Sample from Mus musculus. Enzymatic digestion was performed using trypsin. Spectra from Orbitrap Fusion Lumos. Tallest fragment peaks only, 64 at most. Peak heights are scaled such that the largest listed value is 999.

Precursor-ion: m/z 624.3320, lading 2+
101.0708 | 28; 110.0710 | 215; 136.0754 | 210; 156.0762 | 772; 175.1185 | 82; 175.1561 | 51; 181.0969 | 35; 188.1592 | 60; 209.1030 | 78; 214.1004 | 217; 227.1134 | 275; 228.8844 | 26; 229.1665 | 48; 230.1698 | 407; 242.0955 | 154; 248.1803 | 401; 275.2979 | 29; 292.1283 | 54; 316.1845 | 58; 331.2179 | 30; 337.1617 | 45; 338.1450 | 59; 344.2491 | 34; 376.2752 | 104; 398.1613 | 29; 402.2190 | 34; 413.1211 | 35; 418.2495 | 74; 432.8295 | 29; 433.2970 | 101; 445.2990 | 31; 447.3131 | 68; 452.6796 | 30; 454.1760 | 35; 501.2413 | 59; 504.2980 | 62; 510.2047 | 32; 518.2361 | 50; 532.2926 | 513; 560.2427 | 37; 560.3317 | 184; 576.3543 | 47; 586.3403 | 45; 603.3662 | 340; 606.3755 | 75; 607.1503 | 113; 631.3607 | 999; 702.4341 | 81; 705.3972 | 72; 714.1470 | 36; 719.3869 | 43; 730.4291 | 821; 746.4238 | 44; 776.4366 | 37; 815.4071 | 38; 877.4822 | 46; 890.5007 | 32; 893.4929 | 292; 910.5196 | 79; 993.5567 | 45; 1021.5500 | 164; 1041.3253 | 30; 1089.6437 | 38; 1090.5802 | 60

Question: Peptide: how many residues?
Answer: Number of residues: 9.

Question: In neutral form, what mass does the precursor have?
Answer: 1246.649 Da, i.e. (m/z − 1.00728) × 2.

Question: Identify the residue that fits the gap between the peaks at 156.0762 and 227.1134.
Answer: The separation is 71.0372, consistent with alanine (A) at residue mass 71.0371.

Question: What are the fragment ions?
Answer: 156.0762 = y1 | 227.1134 = y2 | 518.2361 = y4 | 418.2495 = b2 | 532.2926 = b3 | 631.3607 = b4 | 730.4291 = b5 | 893.4929 = b6 | 1021.5500 = b7 | 209.1030 = y2-H2O | 337.1617 = y3-H2O | 338.1450 = y3-NH3 | 504.2980 = a3 | 603.3662 = a4 | 702.4341 = a5 | 993.5567 = a7 | 292.1283 = int(YQ) | 101.0708 = imm Q | 110.0710 = imm H | 136.0754 = imm Y | 230.1698 = cleaved tag

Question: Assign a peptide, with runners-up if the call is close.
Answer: (tmt)-STNVVYQAH (secure, 99%)